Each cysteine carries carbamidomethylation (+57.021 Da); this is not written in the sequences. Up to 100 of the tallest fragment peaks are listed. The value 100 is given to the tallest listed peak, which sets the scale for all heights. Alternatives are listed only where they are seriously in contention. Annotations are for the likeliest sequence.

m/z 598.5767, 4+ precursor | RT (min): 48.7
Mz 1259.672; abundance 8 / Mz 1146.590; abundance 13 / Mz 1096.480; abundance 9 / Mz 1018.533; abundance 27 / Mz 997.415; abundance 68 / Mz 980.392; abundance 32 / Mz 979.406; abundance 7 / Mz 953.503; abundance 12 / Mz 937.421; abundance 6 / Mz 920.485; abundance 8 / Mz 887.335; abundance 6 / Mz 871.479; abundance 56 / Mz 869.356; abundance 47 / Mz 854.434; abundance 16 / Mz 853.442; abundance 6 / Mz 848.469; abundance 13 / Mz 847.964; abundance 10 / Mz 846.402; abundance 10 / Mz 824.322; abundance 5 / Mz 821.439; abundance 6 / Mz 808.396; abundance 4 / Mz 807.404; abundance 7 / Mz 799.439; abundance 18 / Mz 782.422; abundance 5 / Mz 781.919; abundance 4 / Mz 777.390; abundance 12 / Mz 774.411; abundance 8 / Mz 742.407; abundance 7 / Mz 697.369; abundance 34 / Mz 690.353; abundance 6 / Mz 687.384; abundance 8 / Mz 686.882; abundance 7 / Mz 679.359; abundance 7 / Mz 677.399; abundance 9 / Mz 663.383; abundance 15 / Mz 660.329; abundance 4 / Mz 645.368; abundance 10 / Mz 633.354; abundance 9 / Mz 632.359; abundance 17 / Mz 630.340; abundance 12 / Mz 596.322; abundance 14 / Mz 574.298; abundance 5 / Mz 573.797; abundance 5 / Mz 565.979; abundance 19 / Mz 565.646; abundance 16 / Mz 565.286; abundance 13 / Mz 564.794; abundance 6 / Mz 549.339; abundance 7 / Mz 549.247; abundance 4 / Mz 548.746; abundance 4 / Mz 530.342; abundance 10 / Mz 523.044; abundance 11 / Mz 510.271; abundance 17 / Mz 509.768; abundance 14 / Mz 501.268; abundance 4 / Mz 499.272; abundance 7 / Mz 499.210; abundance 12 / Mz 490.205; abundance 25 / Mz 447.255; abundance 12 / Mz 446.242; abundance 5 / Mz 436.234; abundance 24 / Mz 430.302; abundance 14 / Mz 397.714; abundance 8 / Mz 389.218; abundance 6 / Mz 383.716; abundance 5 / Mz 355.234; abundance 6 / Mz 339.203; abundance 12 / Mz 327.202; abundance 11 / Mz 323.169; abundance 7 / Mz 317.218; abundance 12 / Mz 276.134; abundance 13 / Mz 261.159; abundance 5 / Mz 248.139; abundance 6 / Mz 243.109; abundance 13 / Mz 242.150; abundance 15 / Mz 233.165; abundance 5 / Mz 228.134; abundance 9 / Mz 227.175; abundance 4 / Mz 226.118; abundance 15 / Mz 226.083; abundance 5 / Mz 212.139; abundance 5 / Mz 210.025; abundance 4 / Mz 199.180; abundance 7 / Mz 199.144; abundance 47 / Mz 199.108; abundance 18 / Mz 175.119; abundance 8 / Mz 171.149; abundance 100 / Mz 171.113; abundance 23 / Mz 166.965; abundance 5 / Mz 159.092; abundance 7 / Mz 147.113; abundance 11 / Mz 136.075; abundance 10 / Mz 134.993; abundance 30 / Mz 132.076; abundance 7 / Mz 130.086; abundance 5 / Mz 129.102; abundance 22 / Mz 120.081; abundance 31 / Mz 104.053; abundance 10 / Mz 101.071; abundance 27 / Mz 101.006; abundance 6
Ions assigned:
101.071	Imm-Q
104.053	Imm-M
120.081	Imm-F
171.113	a2
175.119	y1
199.108	b2
323.169	internal PPQ
339.203	internal PQI
355.234	internal QII
389.218	internal IQF
397.714	b8^2
436.234	y7^2
446.242	b9^2
499.272	internal PKAAM
501.268	b10-18^2
509.768	y8^2
510.271	b10^2
530.342	y4
549.339	internal PPQII
564.794	y9-18^2
565.286	y9-17^2
565.646	y14^3
565.979	y14^3+i
573.797	y9^2
574.298	y9^2+i
596.322	internal PPKAAM
630.340	y10^2
645.368	y5
677.399	internal PPQIIQ
679.359	b7-18
686.882	y11^2
687.384	b13^2
697.369	b7
774.411	y6
777.390	b8-17
799.439	y13^2
847.964	y14^2
848.469	y14^2+i
854.434	y7-17
1018.533	y8
1146.590	y9
1259.672	y10
Shortlist:
1. TPPKAAMPPQIIQFPEDQKVR: very strong, 99%
Modifications: none | Theoretical neutral mass: 2390.2780 Da | Cleavages seen: 13 of 20 | Source protein: Myosin light chain kinase, smooth muscle (MYLK, Q15746) | Location: 1230-1250 | Organism: Homo sapiens | Precursor neutral mass: 2390.278 Da | Order taken from the database: T1-P2, P3-M7, Q18-V20

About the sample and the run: The biological source of the sample is Homo sapiens. Tissue homogenised in OFFGel buffer (urea, thiourea, DTT); 2 mg protein OFFGel fractionated (pH 3-10, 12 fractions); acetone precipitation, reduction, alkylation, trypsin digestion, stage-tip cleanup; 120 min acetonitrile gradient on Q Exactive, DDA. Sample conditions: run type: fraction series; material: ureter tissue; clinical group: healthy; extract: whole tissue protein extract, OFFGel isoelectric focusing prefractionation, tryptic digest; method: Q Exactive, 120 min reversed-phase gradient, DDA; fraction: OFFGel fraction 9. The digesting enzyme was trypsin. Fragmentation mode: HCD.